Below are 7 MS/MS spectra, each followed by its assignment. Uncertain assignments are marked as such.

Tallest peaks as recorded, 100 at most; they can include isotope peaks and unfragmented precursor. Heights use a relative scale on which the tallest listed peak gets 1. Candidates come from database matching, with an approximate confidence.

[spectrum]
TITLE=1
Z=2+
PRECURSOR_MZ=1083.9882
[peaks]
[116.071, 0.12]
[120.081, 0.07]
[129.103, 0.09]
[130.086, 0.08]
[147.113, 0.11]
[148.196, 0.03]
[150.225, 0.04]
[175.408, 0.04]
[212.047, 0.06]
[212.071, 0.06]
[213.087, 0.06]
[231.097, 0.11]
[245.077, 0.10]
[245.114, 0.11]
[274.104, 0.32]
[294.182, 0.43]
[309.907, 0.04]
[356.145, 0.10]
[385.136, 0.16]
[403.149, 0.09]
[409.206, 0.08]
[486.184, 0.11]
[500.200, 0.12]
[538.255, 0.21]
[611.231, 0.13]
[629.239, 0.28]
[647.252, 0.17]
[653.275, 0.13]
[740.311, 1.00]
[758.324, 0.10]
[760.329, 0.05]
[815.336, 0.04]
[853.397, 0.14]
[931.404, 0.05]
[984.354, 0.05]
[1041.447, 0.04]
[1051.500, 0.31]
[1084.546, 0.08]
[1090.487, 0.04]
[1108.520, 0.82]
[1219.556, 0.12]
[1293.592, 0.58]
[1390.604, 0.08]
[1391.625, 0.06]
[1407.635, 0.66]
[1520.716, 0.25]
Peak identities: 147.113 y1; 294.182 y2; 409.206 y3; 538.255 y4; 653.275 y5; 740.311 y6; 853.397 y7; 1051.500 y9; 1108.520 y10; 1293.592 y12; 1407.635 y13; 1520.716 y14; 274.104 b3; 403.149 b4; 647.252 b6; 760.329 b7; 931.404 b9; 129.103 y1-H2O; 130.086 y1-NH3; 1090.487 y10-H2O; 1219.556 y11-NH3; 1390.604 y13-NH3; 385.136 b4-H2O; 486.184 b5-H2O; 629.239 b6-H2O; 1041.447 b10-H2O; 213.087 internal ET-H2O; 231.097 internal ET; 245.077 internal DE; 245.114 internal TE(me); 120.081 F immonium
Assignment: TGDETE(me)INGQGPTISDEDFK
Posterior probability: 0.85
Not ruled out: something unlisted [0.15]

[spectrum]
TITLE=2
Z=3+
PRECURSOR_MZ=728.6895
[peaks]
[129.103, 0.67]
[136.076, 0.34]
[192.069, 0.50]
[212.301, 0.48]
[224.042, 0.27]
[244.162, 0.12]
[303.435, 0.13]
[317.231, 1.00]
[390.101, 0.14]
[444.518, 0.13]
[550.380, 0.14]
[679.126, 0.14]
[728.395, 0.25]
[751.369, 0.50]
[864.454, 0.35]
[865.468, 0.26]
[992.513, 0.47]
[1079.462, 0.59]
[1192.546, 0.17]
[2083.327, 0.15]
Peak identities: 317.231 y2; 751.369 y6; 864.454 y7; 992.513 y8; 1079.462 b10; 1192.546 b11; 136.076 Y immonium
Assignment: KTAENDGYEAIQLGFDDKR(me)
Posterior probability: 0.20
Not ruled out: KTAENDGYEAIQLGFDDK(me)R [0.15]; something unlisted [0.65]
Same sequence; the site is what is uncertain.

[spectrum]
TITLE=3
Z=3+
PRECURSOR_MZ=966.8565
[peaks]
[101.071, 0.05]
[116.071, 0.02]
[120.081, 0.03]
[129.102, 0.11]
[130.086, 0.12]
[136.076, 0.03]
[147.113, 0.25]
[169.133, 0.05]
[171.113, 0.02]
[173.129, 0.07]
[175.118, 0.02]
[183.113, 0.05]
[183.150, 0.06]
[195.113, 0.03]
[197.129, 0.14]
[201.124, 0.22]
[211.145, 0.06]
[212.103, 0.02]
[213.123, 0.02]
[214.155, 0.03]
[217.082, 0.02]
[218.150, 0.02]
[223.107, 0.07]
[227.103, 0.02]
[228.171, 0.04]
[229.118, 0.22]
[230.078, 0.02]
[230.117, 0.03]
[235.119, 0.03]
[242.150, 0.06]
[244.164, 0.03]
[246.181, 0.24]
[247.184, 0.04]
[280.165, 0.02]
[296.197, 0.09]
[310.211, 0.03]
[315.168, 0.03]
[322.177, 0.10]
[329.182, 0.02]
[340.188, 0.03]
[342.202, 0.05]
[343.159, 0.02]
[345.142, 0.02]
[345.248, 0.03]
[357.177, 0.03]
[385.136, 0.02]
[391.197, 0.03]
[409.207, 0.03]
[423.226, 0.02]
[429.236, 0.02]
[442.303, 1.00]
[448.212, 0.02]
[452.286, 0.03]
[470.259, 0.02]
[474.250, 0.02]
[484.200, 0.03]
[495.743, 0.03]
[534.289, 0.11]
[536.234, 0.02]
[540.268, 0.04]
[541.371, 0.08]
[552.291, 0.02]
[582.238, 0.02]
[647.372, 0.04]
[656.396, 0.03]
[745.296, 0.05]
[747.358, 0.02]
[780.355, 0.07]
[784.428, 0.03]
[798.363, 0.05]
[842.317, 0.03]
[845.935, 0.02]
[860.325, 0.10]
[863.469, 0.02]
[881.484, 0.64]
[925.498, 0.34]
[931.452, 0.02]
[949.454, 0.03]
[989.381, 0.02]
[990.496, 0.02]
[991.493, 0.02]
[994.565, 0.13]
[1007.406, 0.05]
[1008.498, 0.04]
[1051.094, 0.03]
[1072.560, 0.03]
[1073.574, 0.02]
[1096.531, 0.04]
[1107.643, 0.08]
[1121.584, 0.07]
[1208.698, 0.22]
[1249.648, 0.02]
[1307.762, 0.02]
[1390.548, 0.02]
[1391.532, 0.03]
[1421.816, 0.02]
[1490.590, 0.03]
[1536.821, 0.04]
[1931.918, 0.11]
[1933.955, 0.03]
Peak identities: none
Assignment: unknown

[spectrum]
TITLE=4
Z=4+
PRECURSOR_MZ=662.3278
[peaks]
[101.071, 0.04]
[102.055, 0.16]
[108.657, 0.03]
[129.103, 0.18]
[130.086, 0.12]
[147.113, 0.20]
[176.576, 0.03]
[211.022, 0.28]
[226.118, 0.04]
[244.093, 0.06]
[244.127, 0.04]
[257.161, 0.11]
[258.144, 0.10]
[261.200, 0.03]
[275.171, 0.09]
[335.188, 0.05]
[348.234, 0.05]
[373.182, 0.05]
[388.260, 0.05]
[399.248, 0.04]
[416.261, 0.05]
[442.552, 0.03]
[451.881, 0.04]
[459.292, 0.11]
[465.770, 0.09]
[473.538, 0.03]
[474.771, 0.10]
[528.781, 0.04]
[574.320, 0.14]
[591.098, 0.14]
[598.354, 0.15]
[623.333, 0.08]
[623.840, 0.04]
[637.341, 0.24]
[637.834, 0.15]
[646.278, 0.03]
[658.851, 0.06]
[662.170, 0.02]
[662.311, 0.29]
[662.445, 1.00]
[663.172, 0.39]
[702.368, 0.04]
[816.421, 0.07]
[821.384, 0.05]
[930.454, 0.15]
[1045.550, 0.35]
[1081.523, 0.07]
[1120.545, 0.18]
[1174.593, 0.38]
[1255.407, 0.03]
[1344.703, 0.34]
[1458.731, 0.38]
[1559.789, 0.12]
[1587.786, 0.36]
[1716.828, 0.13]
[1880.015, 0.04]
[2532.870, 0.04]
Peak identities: 147.113 y1; 275.171 y2; 388.260 y3; 459.292 y4; 574.320 y5; 702.368 y6; 816.421 y7; 930.454 y8; 465.770 b8 2+; 1045.550 b9; 1174.593 b10; 637.341 b11 2+; 1344.703 b12; 1458.731 b13; 1587.786 b14; 1716.828 b15; 129.103 y1-H2O; 130.086 y1-NH3; 257.161 y2-H2O; 258.144 y2-NH3; 1559.789 a14; 244.093 internal NE; 101.071 Q immonium; 102.055 E immonium
Assignment: RQAAAYIRN(deam)EVANEENNQDALQK
Posterior probability: 0.40
Not ruled out: R(cit)QAAAYIRNEVANEENNQDALQK [0.40]; RQAAAYIR(cit)NEVANEENNQDALQK [0.15]
Same sequence; the site is what is uncertain.

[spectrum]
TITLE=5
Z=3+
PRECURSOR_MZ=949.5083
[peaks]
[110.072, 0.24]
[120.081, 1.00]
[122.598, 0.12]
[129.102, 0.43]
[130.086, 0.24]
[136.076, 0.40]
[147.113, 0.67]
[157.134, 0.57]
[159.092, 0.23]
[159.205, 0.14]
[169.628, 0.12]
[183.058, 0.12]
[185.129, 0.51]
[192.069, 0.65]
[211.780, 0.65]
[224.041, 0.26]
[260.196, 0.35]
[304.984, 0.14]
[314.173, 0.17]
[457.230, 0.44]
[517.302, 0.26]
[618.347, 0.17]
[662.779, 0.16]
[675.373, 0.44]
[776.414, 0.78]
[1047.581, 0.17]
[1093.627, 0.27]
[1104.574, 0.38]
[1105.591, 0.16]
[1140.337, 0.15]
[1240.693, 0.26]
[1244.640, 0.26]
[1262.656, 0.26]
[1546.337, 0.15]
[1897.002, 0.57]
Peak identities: 147.113 y1; 260.196 y2; 517.302 y5; 618.347 y6; 675.373 y7; 776.414 y8; 1047.581 y11; 1104.574 y12; 1262.656 y14; 185.129 b2; 314.173 b3; 457.230 b4; 1093.627 b11; 1240.693 b12; 129.102 y1-H2O; 130.086 y1-NH3; 1244.640 y14-H2O; 157.134 a2; 120.081 F immonium
Assignment: AIEE(me)IGKPLGAFVASSGTGGTITGTGEALK
Posterior probability: 0.35
Not ruled out: something unlisted [0.65]

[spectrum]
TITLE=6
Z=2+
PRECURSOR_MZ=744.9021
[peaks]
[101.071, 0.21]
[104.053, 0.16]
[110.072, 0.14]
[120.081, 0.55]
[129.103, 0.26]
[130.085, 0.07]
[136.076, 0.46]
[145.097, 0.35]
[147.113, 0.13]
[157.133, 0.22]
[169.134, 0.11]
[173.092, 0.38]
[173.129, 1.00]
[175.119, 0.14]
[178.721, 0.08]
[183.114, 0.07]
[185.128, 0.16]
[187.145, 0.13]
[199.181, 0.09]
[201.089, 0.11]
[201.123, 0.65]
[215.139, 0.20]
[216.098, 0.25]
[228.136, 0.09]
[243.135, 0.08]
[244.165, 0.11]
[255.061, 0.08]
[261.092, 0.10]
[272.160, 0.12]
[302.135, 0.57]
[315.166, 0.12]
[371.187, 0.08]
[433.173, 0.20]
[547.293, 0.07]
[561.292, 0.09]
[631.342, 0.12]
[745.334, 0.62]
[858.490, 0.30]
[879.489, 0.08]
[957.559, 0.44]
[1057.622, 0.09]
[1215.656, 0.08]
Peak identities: 147.113 y1; 561.292 y5; 858.490 y8; 957.559 y9; 173.092 b2; 302.135 b3; 433.173 b4; 129.103 y1-H2O; 130.085 y1-NH3; 201.123 y2-NH3; 272.160 y3-NH3; 145.097 a2; 104.053 M immonium
Assignment: TAEMVVAIIE(me)EAAK
Posterior probability: 0.45
Not ruled out: TAEMVVAIIEE(me)AAK [0.45]
Same sequence; the site is what is uncertain.

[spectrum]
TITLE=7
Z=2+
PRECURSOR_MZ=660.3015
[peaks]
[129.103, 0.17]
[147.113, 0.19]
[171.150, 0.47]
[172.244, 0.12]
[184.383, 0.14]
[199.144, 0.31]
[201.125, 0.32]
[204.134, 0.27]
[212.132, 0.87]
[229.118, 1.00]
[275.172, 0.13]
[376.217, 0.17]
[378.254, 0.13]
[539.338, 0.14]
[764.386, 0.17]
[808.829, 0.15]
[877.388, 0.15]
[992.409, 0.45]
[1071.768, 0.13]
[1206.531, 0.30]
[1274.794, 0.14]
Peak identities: 147.113 y1; 204.134 y2; 275.172 y3; 376.217 y4; 877.388 y8; 992.409 y9; 229.118 b2; 129.103 y1-H2O; 201.125 a2
Assignment: IDVDEN(deam)QETAGK
Posterior probability: 0.75
Not ruled out: IDVDENQ(deam)ETAGK [0.20]
Same sequence; the site is what is uncertain.

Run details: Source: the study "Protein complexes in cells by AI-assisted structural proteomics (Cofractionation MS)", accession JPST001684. Taxonomy: Bacillus subtilis subsp. subtilis str. 168. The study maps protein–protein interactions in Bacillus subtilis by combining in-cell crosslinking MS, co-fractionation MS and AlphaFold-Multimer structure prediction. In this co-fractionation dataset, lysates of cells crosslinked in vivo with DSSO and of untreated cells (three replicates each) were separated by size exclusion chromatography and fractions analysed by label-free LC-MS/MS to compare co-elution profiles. Proteins were digested with trypsin. Instrument of acquisition: Q Exactive.